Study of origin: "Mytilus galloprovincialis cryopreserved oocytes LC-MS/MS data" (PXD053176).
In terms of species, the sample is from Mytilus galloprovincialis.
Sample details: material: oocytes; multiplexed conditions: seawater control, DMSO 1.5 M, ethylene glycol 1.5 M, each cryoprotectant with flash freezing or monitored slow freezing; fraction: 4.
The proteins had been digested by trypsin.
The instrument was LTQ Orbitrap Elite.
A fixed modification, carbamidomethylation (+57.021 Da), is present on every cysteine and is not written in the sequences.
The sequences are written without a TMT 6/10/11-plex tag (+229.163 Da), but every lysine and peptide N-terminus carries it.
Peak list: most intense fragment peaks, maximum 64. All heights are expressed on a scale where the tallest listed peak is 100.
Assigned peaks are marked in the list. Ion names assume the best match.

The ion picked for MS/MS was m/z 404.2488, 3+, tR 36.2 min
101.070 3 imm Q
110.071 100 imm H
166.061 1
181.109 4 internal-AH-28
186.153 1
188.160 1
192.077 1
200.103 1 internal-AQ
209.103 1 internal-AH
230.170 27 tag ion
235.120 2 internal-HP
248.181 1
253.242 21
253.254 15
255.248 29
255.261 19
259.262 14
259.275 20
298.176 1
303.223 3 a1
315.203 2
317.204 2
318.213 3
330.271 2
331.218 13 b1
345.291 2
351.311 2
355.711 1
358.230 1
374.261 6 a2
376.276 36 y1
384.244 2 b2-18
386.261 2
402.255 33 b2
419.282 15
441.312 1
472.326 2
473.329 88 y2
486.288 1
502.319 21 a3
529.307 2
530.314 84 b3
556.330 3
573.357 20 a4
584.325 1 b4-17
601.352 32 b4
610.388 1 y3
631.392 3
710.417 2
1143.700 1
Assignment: TAQAHPK
Assignment confidence: 0.99
Not ruled out: nothing close
Mods: only the fixed ones
Elemental formula: C48[13C]8H93N13[15N]2O14
Calculated mass: 1209.7236 Da
Mass error: +0.8 ppm
Matched intensity: 73%
Bond coverage: 6 of 6
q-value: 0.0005
From protein: Hydroxysteroid dehydrogenase-like protein 2 (MGAL_10B011465, A0A8B6BVE0)
Position in protein: 43-49
Protein's organism: Mytilus galloprovincialis